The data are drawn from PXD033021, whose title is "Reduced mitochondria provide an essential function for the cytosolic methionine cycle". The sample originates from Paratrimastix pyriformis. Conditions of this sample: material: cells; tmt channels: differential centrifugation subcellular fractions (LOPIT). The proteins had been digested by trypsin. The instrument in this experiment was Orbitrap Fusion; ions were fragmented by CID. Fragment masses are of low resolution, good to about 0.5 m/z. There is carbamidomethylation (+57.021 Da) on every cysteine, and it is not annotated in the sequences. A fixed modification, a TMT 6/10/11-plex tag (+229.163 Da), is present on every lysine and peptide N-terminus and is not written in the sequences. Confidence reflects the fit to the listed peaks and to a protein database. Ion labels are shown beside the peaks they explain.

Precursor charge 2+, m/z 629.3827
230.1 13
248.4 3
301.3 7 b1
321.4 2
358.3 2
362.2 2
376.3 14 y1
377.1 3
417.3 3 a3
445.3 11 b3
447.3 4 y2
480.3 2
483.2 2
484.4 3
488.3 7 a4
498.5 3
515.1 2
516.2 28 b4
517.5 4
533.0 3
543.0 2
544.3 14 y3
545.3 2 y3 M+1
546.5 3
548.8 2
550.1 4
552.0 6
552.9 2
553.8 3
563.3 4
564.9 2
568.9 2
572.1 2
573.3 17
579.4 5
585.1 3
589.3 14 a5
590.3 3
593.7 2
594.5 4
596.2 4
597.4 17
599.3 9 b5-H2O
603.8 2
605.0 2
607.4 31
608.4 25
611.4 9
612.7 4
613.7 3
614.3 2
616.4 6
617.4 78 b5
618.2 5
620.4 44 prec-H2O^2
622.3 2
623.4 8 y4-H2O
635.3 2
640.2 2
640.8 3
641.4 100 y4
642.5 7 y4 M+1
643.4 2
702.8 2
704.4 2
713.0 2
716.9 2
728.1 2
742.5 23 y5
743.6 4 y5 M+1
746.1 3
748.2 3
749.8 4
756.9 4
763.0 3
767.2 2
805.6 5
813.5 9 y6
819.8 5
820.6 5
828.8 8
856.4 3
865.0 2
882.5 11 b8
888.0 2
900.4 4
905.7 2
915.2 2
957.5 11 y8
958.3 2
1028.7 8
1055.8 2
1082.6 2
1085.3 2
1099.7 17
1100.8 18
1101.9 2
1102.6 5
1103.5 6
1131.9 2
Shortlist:
* AGSATPPAK (99%)
Modified residues: only the fixed ones
Calculated monoisotopic mass: 1256.7494 Da
Intensity explained: 53%
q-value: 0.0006
From protein: GntP family permease (PAPYR_10016, A0ABQ8U6Y8)
Protein's organism: Paratrimastix pyriformis
Residues whose order the peaks leave open: G2-S3